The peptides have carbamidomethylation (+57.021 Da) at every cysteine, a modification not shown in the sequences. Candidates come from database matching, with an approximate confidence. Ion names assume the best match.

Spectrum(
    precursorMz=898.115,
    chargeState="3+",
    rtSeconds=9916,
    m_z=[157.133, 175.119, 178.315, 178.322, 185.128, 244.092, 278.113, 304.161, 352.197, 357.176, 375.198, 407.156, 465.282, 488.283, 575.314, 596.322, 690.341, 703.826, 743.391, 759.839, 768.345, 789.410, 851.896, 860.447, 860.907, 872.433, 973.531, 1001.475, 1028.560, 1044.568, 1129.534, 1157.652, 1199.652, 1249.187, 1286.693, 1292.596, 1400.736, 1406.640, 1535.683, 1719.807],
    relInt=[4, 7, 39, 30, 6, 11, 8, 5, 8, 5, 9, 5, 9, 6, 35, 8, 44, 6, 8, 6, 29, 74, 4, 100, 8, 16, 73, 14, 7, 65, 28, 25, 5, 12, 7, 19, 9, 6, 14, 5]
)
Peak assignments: 175.12 -> y1, 304.16 -> y2, 375.20 -> y3, 488.28 -> y4, 575.31 -> y5, 690.34 -> y6, 789.41 -> y7, 860.45 -> y8, 973.53 -> y9, 1044.57 -> y10, 1157.65 -> y11, 1286.69 -> y12, 1400.74 -> y13, 352.20 -> b3, 465.28 -> b4, 596.32 -> b5, 743.39 -> b6, 872.43 -> b7, 1001.48 -> b8, 1129.53 -> b9, 1292.60 -> b10, 1406.64 -> b11, 703.83 -> b11^2, 1535.68 -> b12, 768.35 -> b12^2, 1719.81 -> b14, 759.84 -> b12-NH3^2, 851.90 -> b14-NH3^2, 157.13 -> LA-CO internal, 185.13 -> LA internal, 244.09 -> NE internal, 278.11 -> YN internal, 357.18 -> NEL internal, 407.16 -> YNE internal
Rank 1: TLHLMFEEQYNELALAVDSIAER
Chance of being right: 0.99
Other candidates: nothing close
Calculated mass: 2691.3214 Da
Intensity explained: 87%
Measured neutral mass: 2691.323 Da
Stretches of unproven order: T1-H3

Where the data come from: The protease here was trypsin. Fragment ions were generated by HCD.